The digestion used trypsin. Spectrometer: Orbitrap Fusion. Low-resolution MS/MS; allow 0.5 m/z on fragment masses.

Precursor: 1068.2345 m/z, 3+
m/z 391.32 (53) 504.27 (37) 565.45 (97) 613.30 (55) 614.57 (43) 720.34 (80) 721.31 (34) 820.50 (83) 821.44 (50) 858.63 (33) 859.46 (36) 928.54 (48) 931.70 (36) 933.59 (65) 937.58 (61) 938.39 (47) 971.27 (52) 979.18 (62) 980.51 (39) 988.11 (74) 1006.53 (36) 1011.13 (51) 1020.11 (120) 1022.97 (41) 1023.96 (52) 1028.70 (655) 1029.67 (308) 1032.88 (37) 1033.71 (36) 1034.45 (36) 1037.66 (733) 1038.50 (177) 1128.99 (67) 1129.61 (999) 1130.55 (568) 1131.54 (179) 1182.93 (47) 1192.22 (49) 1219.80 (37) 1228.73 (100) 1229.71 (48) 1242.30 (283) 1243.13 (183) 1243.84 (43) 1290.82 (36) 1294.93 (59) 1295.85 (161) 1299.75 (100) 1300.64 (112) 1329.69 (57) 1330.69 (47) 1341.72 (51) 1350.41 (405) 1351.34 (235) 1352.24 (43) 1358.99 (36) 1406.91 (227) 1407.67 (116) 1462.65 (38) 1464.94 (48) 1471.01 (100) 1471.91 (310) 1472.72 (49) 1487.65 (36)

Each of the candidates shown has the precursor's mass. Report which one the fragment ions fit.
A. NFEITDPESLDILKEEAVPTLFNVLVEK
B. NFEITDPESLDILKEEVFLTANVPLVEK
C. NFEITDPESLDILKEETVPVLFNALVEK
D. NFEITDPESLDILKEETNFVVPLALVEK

Choose C, NFEITDPESLDILKEETVPVLFNALVEK.

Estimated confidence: 0.99
Fragment annotation: y10 (1129.61), b18^2 (1037.66), b18-H2O^2 or y18^2 (1028.70), y10 M+1 (1130.55), y24^2 (1350.41), y22^2 (1242.30), y25^2 (1406.91), y18-H2O^2 (1020.11), y23^2 (1299.75), y11 (1228.73), y10^2 (565.45), y7 (820.50), b6 (720.34), b17^2 (988.11), y8 (933.59), b16^2 (937.58), y12 (1329.69), b3 (391.32), y7 M+1 (821.44), b21^2 (1192.22), y11 M+1 (1229.71), y12 M+1 (1330.69), b4 (504.27), b13 (1487.65), b6 M+1 (721.31), y15^2 (858.63)